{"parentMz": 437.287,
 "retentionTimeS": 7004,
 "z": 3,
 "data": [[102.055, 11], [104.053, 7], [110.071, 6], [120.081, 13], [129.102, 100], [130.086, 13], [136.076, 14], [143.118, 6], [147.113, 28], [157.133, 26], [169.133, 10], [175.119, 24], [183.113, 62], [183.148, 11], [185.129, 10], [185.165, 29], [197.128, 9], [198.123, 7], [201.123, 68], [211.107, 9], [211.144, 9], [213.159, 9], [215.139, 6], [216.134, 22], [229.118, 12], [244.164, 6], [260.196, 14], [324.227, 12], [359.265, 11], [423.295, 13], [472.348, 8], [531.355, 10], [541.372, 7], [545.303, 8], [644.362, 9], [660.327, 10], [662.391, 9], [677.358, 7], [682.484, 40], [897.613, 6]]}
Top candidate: EVALSKPIIVIK (almost certain, 99%)
PTMs: none
Theoretical neutral mass: 1308.8381 Da
Matched intensity: 51%
Bond coverage: 7 of 11
Measured neutral mass: 1308.839 Da
Order not fixed by the main ion series: E1-V2, A3-L4, S5-K6, P7-I8
Identified fragments: 147.113 y1, 260.196 y2, 359.265 y3, 472.348 y4, 682.484 y6, 897.613 y8, 541.372 y10^2, 229.118 b2, 129.102 y1-H2O, 130.086 y1-NH3, 211.107 b2-H2O, 102.055 a1, 201.123 a2, 324.227 PII internal, 423.295 PIIV internal

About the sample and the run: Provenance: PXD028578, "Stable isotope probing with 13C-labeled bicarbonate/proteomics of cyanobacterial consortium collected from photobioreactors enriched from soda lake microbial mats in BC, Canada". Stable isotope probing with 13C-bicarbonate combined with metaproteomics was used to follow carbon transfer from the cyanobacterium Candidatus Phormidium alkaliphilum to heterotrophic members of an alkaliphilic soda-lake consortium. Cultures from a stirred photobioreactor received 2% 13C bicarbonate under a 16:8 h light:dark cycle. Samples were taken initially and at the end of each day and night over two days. Experimental condition: organism: cyanobacterial consortium (Candidatus Phormidium alkaliphilum with heterotrophic bacteria); material: cell pellet; treatment: 13C-bicarbonate (2% 13C); setting: stirred photobioreactor, 16:8 h light:dark. Proteins were digested with trypsin. Peptides were fragmented with HCD and the spectra were recorded on Q Exactive.